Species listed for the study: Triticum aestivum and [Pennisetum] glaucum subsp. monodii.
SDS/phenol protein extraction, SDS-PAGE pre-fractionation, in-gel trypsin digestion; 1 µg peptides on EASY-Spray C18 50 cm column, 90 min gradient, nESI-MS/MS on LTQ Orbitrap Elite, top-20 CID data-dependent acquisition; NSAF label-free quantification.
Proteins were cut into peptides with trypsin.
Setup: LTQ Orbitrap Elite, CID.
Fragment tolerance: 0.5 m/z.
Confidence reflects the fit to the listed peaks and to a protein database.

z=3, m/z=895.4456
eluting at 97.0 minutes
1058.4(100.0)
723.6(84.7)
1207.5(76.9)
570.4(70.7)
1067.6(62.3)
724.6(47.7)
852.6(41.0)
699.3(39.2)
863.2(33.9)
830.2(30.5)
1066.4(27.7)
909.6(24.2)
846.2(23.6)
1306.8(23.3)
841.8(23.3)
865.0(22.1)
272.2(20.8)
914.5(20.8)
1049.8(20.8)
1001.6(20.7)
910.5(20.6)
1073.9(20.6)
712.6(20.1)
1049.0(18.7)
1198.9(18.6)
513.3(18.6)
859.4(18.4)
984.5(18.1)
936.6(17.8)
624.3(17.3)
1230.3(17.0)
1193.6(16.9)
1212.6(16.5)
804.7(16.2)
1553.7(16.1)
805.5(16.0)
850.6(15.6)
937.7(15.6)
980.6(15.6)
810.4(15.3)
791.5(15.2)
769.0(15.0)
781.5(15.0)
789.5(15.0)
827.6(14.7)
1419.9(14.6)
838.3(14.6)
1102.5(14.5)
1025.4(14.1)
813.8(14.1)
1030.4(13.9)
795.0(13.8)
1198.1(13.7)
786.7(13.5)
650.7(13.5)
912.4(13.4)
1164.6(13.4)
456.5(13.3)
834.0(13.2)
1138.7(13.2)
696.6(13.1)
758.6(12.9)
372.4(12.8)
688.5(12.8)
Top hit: LIDFSPGEK[Carbamyl]YLITYSSQEPSNPR - 90%
Formula: C120H182N30O40
Mass error: +0.7 ppm
Share of listed intensity explained: 34%
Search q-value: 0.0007
Observed mass: 2683.315 Da
Ions assigned: 272.2: y2 | 570.4: y5 | 699.3: y6 | 810.4: y7-NH3 | 827.6: y7 | 859.4: b8 | 914.5: y8 | 984.5: y9-NH3 or b17-H2O^2+ | 1001.6: y9 | 1030.4: b9 | 1058.4: b18^2+ | 1164.6: y10 | 1193.6: b10 | 1198.1: b21-H2O^2+ | 1207.5: b21^2+ | 1306.8: b11 | 1419.9: b12